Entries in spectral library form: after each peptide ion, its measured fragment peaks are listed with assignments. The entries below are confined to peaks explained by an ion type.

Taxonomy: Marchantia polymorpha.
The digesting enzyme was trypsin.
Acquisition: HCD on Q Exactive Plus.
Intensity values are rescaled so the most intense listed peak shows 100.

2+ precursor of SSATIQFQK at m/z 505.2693
101.071/16.7 <Imm-Q>
120.081/11.3 <Imm-F>
129.102/29.3 <y1-H2O>
130.086/20.6 <y1-NH3>
131.081/12.2 <int SA-CO>
145.097/12.6 <int AT-CO>
147.076/100.0 <a2>
147.113/40.9 <y1>
157.061/65.3 <b2-H2O>
159.076/10.1 <int SA>
173.092/17.8 <int AT>
175.071/81.2 <b2>
187.144/15.0 <int TI-CO>
215.138/9.2 <int TI>
228.098/71.5 <b3-H2O>
242.149/16.6 <int IQ>
246.108/12.8 <b3>
257.160/11.9 <y2-H2O>
258.145/22.0 <y2-NH3>
275.171/22.7 <y2>
276.134/19.9 <int QF>
329.145/30.4 <b4-H2O>
332.194/5.6 <y5++>
343.197/18.1 <int TIQ>
347.154/16.3 <b4>
382.718/4.7 <y6++>
404.192/8.4 <int QFQ>
409.232/14.3 <y7-H2O++>
414.234/10.9 <int ATIQ>
422.239/62.4 <y3>
442.230/9.6 <b5-H2O>
452.747/19.8 <y8-H2O++>
490.266/5.8 <int TIQF>
496.262/7.9 <precursor-H2O++>
532.286/19.7 <y4-H2O>
533.270/33.4 <y4-NH3>
550.298/64.3 <y4>
646.358/4.9 <y5-NH3>
663.382/70.8 <y5>
747.401/7.7 <y6-NH3>
764.428/94.6 <y6>
835.465/86.3 <y7>
922.500/9.0 <y8>
Conf.: 99%

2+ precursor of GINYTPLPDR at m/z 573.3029
136.076/8.4 <Imm-Y>
143.118/44.1 <a2>
171.112/19.3 <b2>
175.119/19.8 <y1>
228.134/4.8 <int IN>
250.118/15.0 <int NY-CO>
265.119/2.1 <int YT>
278.113/13.5 <int NY>
285.155/23.7 <b3>
299.170/3.4 <y5++>
340.688/3.7 <y6-H2O++>
341.181/2.9 <y6-NH3++>
361.150/2.7 <int NYT-H2O>
370.172/6.1 <y3-NH3>
379.160/6.6 <int NYT>
387.198/14.0 <y3>
420.224/4.9 <a4>
422.223/2.3 <y7-H2O++>
448.217/2.8 <b4>
479.244/3.4 <y8-H2O++>
500.283/3.1 <y4>
521.269/2.1 <a5>
531.256/1.9 <b5-H2O>
532.239/3.2 <b5-NH3>
549.264/3.7 <b5>
564.296/3.9 <precursor-H2O++>
580.312/2.5 <y5-NH3>
597.335/100.0 <y5>
698.382/35.4 <y6>
861.445/18.8 <y7>
957.474/1.8 <y8-H2O>
975.487/17.2 <y8>
Conf.: 99%